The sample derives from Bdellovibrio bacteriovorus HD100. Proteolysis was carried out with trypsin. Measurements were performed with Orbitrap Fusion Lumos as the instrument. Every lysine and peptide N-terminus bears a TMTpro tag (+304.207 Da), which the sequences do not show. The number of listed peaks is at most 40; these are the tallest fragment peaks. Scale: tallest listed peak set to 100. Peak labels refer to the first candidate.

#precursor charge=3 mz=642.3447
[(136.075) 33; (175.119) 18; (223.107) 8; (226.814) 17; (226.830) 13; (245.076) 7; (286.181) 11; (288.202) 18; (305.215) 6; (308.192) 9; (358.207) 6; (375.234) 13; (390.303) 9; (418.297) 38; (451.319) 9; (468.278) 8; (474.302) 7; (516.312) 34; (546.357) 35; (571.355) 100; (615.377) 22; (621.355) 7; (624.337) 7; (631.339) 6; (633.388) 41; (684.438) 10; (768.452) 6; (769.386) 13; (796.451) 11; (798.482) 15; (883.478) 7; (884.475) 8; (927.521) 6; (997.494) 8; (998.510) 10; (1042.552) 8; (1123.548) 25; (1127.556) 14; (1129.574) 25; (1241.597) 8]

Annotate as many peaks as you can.
y1 175.119 | y2 288.202 | y3 375.234 | y4 474.302 | y5 571.355 | y5(2+) 286.181 | y6 684.438 | y7 798.482 | y8 927.521 | y9 1042.552 | y10 1129.574 | b1 418.297 | b2 546.357 | b3 633.388 | b4 796.451 | b5 883.478 | b6 998.510 | b7 1127.556 | b8 1241.597 | y3-17 358.207 | b3-18 615.377 | a1 390.303 | a4 768.452 | int DE 245.076 | immonium Y 136.075 | cleaved tag 305.215 | b5 M+1 884.475

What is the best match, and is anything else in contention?
IQSYSDENLPVSIR (firm, 99%)

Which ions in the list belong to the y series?
y1, y2, y3, y4, y5, y6, y7, y8, y9 and y10.

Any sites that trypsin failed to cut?
No missed cleavages.

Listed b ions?
b1, b2, b3, b4, b5, b6, b7 and b8.